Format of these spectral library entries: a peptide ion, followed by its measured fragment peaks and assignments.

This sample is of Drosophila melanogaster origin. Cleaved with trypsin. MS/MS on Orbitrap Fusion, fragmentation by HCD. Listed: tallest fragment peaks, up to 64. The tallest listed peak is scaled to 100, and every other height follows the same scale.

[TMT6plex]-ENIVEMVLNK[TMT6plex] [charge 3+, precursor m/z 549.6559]
814.449 / 100 b5+
490.317 / 68 y2+
603.401 / 58 y3+
586.338 / 57 b3+
945.489 / 36 b6+
685.407 / 31 b4+
376.275 / 24 y1+
473.254 / 23 b2+
230.170 / 20 whole tag
558.343 / 15 a3+
702.469 / 12 y4+
473.290 / 10 y2-NH3+
343.207 / 8
786.454 / 7 a5+
1044.556 / 6 b7+
501.285 / 5
833.510 / 5 y5+
917.495 / 5 a6+
962.552 / 4 y6+
586.374 / 4 y3-NH3+
203.121 / 4 int MV-CO
359.212 / 3 b1+
185.164 / 3
229.118 / 3 int VE
407.728 / 3
813.446 / 2
657.412 / 2 a4+
279.675 / 2
445.260 / 2 a2+
489.314 / 2
293.673 / 2
233.095 / 2 int EM-CO
330.269 / 2
261.090 / 2 int EM
585.335 / 2
585.391 / 1 y3-H2O+
1016.561 / 1 a7+
602.398 / 1
228.134 / 1 int NI
313.243 / 1
614.368 / 1
216.144 / 1
231.116 / 1 int MV
386.259 / 1
770.458 / 1
Confidence: secure

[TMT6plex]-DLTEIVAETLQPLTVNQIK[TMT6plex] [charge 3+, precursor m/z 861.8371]
801.453 / 100 b5+
900.521 / 69 b6+
688.370 / 66 b4+
1141.710 / 62 y8+
731.459 / 39 y4+
376.274 / 35 y1+
971.558 / 29 b7+
450.764 / 25
489.358 / 23 y2+
1100.600 / 20 b8+
1183.637 / 19 b9-H2O+
931.575 / 19 y6+
284.123 / 16 int AET-H2O
830.528 / 15 y5+
617.417 / 15 y3+
401.230 / 14
486.283 / 11
294.180 / 10 int PLT-H2O
230.169 / 10 whole tag
312.191 / 9 int PLT
1201.647 / 9 b9+
183.149 / 8 int PL-CO
201.086 / 8 int AE
187.144 / 7 int LT-CO
213.086 / 7
211.143 / 7 int PL
559.327 / 7 b3+
773.459 / 6 a5+
215.138 / 6 int LT
1124.685 / 6 y8-NH3+
458.280 / 6 b2+
1252.744 / 6 y9-NH3+
1044.658 / 5 y7+
345.196 / 5 b1+
1269.770 / 4 y9+
1296.721 / 4 b10-H2O+
714.433 / 4 y4-NH3+
653.360 / 4 int PLTVNQ
1442.789 / 4 b11+
242.149 / 4 int LQ
243.108 / 4 int NQ
302.134 / 4 int AET
600.389 / 4 y3-NH3+
571.359 / 4 y8++
626.383 / 4 y9-H2O++
660.375 / 3 a4+
195.076 / 3
800.448 / 3
405.212 / 3
171.112 / 3 int VA
601.327 / 3
872.527 / 3 a6+
383.191 / 3
592.323 / 3
670.360 / 3 b4-H2O+
393.248 / 3
1157.618 / 3
634.866 / 2
899.519 / 2
1123.699 / 2 y8-H2O+
783.442 / 2 b5-H2O+
525.301 / 2 int PLTVN
335.683 / 2
1314.732 / 2 b10+
Confidence: secure

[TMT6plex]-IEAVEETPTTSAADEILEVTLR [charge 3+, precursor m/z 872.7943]
1001.533 / 100 b7+
900.485 / 97 b6+
642.401 / 96 b4+
771.442 / 93 b5+
230.169 / 84 whole tag
1158.631 / 56 y10+
543.332 / 54 b3+
376.274 / 49
730.444 / 42 y6+
972.569 / 39 y8+
354.111 / 38
843.526 / 38 y7+
983.519 / 36 b7-H2O+
1316.703 / 34 y12+
175.118 / 33 y1+
473.327 / 32
1087.595 / 32 y9+
488.317 / 27 y4+
1012.605 / 25
617.360 / 25 y5+
351.165 / 25
1229.664 / 21 y11+
1231.643 / 14
171.112 / 14 int AV
120.080 / 13
389.250 / 13 y3+
1199.631 / 13 b9+
1011.599 / 12
264.133 / 12
472.295 / 12 b2+
343.253 / 11 b1+
735.421 / 10
957.507 / 10
777.469 / 10
467.194 / 10
940.531 / 10
1075.599 / 10
183.149 / 10
199.107 / 10 int TP
400.222 / 10
282.144 / 9
630.400 / 9
988.587 / 9
1642.817 / 9
1675.892 / 9
376.149 / 9
802.415 / 9
315.258 / 9 a1+
325.149 / 9
349.242 / 9
1616.849 / 8
941.678 / 8
743.448 / 8 a5+
927.299 / 8
197.643 / 8
562.474 / 8
248.178 / 8
136.075 / 8
1093.448 / 8
241.080 / 8
713.602 / 8
1209.225 / 8
686.672 / 7
245.076 / 7 int DE
Confidence: secure

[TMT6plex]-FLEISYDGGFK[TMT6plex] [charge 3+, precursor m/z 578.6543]
679.391 / 100
619.363 / 59 b3+
376.274 / 53 y1+
136.075 / 46 immonium Y
637.872 / 37
588.338 / 37
637.385 / 29 y4+
230.170 / 27 whole tag
471.311 / 25
559.828 / 24
894.558 / 22
801.469 / 21 b5-H2O+
732.447 / 21 b4+
516.312 / 20
752.412 / 19 y5+
623.875 / 19
819.479 / 17 b5+
523.343 / 16 y2+
667.431 / 16
120.081 / 15 immonium F
490.321 / 15 b2+
670.386 / 15
489.358 / 14
502.314 / 14
688.396 / 14
377.238 / 13 b1+
358.227 / 13
602.442 / 12
580.364 / 12 y3+
780.515 / 12
223.107 / 10
229.154 / 9
545.830 / 8
591.368 / 8 a3+
666.380 / 8
227.102 / 6
550.823 / 6
735.933 / 6
749.510 / 6
443.317 / 5
704.451 / 5 a4+
390.164 / 5
744.938 / 5
837.537 / 4
691.351 / 4
279.097 / 4
408.175 / 4
251.102 / 4
734.401 / 4 y5-H2O+
1031.616 / 4
614.869 / 4
248.180 / 4
887.471 / 4
464.223 / 4
730.941 / 3
628.868 / 3
177.102 / 3
366.129 / 3 int SYD
639.437 / 3
575.374 / 3
789.919 / 3
175.119 / 3
1097.566 / 3 b7+
176.159 / 3
Confidence: secure

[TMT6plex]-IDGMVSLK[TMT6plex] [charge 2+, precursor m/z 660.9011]
230.170 / 100 whole tag
458.280 / 54 b2+
1165.674 / 44
1163.667 / 41
863.520 / 40 y6+
376.275 / 40 y1+
576.390 / 39 y3+
646.342 / 36 b4+
978.547 / 30 y7+
745.410 / 28 b5+
343.253 / 26 b1+
315.258 / 26 a1+
832.442 / 25 b6+
675.459 / 19 y4+
618.347 / 17 a4+
1162.667 / 16
489.358 / 16 y2+
515.301 / 16 b3+
1091.630 / 10
945.526 / 9 b7+
175.119 / 9
717.415 / 9 a5+
814.431 / 8 b6-H2O+
620.359 / 8
629.393 / 7
820.414 / 7
933.527 / 7
963.536 / 7
159.091 / 6
651.895 / 6 p-H2O++
927.515 / 6 b7-H2O+
188.159 / 5
806.499 / 5 y5+
819.411 / 5
248.180 / 5
176.159 / 5
733.443 / 5
917.531 / 4 a7+
186.153 / 4
1145.651 / 4
173.149 / 4
1147.662 / 4
804.481 / 3
229.166 / 3
386.295 / 3
304.095 / 3 int DGM
360.280 / 3
804.446 / 2 a6+
389.249 / 2
947.501 / 2
506.317 / 2
259.139 / 2
792.418 / 2
558.380 / 2 y3-H2O+
816.454 / 2
708.402 / 2
706.395 / 2
136.075 / 2
571.364 / 2
313.243 / 2
543.369 / 2
158.092 / 2
705.448 / 2
706.370 / 2
Confidence: secure

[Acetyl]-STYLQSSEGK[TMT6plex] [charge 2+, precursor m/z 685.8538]
136.075 / 100 immonium Y
736.402 / 67 y5+
433.296 / 54 y2+
649.370 / 37 y4+
713.376 / 33
230.170 / 31 whole tag
376.149 / 31 b3-H2O+
394.160 / 30 b3+
213.087 / 28 b2-H2O+
864.460 / 26 y6+
562.338 / 21 y3+
847.433 / 18 y6-NH3+
376.275 / 17 y1+
366.165 / 16 a3+
237.123 / 14 int TY-CO
344.212 / 13
330.144 / 11
977.544 / 11 y7+
195.076 / 9
273.212 / 9
955.502 / 8
846.450 / 8 y6-H2O+
348.154 / 8
231.097 / 8 b2+
826.461 / 8
249.159 / 7 int YL-CO
585.318 / 6
718.392 / 6 y5-H2O+
358.139 / 5
507.243 / 5 b4+
265.118 / 5 int TY
200.103 / 5
498.286 / 5
348.186 / 5
242.149 / 5 int LQ
544.328 / 4 y3-H2O+
423.728 / 4 y6-H2O++
1026.539 / 4
175.119 / 4
216.097 / 3 int QS
183.076 / 3
567.308 / 3
359.027 / 3
989.503 / 3
248.180 / 3
829.423 / 3
942.506 / 3
284.157 / 3
700.382 / 3
413.733 / 3
695.365 / 3
277.154 / 3 int YL
249.647 / 2
243.133 / 2
631.360 / 2 y4-H2O+
432.292 / 2
327.165 / 2
199.071 / 2
183.112 / 2
198.087 / 2 int QS-H2O
225.123 / 2
276.166 / 2
654.330 / 2
798.463 / 2
Confidence: secure